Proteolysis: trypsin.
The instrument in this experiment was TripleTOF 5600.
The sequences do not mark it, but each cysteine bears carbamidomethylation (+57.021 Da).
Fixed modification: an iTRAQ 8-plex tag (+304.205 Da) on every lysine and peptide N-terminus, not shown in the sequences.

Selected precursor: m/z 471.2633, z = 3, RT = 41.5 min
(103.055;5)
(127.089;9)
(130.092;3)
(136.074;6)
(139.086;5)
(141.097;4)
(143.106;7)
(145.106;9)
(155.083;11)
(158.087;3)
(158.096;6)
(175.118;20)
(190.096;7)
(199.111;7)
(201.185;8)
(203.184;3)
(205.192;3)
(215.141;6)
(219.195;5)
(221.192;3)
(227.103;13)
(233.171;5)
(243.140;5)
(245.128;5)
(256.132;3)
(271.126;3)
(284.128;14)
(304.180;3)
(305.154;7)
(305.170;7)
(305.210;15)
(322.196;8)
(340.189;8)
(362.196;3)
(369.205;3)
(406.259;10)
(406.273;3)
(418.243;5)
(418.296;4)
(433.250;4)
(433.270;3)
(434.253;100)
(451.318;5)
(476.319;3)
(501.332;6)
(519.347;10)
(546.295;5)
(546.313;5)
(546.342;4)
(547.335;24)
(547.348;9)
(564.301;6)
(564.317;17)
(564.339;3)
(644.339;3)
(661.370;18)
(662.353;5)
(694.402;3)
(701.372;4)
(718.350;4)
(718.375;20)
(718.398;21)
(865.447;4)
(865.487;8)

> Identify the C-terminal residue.
Arginine, R.

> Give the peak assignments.
b1 at 434.253, b2 at 547.335, y6 at 718.398, y1 at 175.118, y5 at 661.370, y4 at 564.317, tag ion at 305.210, int PE at 227.103, int GP at 155.083, a1 at 406.259, a2 at 519.347, y3-NH3 at 418.243, y4-H2O at 546.295, y7 at 865.447, y6-NH3 at 701.372, y5-NH3 at 644.339, b3 at 694.402

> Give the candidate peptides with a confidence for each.
ELFGPELFR (confidence 99%)